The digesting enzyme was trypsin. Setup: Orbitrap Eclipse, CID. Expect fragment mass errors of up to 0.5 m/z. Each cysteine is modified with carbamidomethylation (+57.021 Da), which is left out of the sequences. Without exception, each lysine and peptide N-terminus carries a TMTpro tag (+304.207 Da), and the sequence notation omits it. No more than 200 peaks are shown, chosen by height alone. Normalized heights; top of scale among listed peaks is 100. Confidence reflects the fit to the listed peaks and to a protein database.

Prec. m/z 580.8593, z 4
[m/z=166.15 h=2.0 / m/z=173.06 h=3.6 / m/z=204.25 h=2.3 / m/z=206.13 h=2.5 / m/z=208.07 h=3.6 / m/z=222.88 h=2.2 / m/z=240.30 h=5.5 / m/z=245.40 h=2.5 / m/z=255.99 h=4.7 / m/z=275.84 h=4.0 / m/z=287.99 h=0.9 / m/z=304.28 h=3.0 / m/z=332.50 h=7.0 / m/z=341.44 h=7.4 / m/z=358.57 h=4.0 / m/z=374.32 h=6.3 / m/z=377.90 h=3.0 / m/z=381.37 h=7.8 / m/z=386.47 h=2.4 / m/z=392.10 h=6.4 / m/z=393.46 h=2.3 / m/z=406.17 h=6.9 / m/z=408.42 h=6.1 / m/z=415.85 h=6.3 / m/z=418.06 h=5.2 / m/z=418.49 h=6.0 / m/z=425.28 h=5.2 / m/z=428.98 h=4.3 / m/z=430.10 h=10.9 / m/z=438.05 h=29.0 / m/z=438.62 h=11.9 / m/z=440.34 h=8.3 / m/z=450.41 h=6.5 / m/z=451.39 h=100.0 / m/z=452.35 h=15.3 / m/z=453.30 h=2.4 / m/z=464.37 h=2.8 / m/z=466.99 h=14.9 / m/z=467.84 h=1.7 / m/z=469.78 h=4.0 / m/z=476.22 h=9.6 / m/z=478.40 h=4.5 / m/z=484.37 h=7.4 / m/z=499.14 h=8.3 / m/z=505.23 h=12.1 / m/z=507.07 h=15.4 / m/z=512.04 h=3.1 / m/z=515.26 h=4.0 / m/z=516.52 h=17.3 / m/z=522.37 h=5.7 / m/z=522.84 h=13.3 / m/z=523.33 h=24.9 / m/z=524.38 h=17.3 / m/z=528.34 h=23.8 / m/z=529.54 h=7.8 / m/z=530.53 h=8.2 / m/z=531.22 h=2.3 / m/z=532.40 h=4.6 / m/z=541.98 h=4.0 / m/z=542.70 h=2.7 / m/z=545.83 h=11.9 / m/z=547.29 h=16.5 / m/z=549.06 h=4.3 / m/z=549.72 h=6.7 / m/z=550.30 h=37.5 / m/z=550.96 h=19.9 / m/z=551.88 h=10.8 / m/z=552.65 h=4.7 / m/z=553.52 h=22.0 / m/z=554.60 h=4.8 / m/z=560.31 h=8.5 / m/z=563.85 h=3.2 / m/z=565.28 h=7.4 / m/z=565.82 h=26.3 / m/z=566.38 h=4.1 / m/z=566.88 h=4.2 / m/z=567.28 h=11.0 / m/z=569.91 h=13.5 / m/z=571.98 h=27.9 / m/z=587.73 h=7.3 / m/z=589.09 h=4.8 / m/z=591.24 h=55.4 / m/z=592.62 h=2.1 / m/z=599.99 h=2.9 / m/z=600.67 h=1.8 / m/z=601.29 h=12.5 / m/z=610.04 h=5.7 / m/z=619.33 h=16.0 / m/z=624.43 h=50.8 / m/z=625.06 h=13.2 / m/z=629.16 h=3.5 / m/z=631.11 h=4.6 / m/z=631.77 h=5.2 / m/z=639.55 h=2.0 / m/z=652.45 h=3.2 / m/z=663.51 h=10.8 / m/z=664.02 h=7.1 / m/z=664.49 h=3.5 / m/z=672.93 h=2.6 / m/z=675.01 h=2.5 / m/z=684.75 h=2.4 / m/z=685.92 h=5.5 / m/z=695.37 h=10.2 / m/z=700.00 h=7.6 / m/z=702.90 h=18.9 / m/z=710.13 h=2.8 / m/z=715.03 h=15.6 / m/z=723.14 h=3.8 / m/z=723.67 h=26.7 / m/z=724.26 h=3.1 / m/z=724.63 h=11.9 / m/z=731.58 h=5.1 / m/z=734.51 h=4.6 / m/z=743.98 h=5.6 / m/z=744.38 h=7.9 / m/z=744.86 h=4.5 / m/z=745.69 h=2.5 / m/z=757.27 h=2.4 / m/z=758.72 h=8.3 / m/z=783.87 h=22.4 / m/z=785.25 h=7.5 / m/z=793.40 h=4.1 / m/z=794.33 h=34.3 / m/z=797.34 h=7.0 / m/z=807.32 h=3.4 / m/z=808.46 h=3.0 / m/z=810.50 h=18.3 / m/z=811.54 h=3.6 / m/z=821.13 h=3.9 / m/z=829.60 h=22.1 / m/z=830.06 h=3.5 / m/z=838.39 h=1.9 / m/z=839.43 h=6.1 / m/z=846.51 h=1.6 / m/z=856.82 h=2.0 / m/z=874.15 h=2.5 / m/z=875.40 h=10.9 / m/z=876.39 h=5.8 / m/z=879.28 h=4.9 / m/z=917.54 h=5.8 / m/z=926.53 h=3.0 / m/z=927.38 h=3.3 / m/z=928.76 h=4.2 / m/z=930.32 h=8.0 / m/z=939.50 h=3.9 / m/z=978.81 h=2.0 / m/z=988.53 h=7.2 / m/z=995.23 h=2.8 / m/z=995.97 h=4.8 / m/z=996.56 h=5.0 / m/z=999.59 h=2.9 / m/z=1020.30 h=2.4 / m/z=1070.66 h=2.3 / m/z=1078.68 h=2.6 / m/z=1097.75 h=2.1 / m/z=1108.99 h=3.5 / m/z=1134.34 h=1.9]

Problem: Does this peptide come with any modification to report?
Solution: No.

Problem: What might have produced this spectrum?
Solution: LQESLGQSAAIIAALVK
ID confidence: confident

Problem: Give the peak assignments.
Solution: 451.39 = y1; 550.30 = y2; 794.33 = b13++; 723.67 = y12++; 528.34 = b2-H2O; 829.60 = b14++; 516.52 = y7++; 452.35 = y1 iso1; 875.40 = b5; 663.51 = y3; 695.37 = y11++; 758.72 = b12++; 876.39 = b5 iso1